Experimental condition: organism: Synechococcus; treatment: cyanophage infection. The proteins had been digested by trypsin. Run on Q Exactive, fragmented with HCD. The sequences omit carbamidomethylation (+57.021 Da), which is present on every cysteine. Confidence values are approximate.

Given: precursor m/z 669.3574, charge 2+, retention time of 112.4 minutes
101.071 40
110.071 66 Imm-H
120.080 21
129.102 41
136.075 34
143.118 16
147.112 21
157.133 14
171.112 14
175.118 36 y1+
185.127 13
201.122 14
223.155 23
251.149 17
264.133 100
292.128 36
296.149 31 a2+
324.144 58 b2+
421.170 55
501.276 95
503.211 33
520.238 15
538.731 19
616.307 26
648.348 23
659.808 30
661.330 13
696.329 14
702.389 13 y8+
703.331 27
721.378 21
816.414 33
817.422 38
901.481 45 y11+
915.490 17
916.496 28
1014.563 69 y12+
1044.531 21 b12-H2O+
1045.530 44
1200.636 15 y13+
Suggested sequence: HWLGAAGGGVVGTR - high, 90%
Modifications: none | Calculated monoisotopic mass: 1336.7000 Da | Backbone bonds with an ion: 5 of 13 | Order taken from the database: G4-A6, G7-T13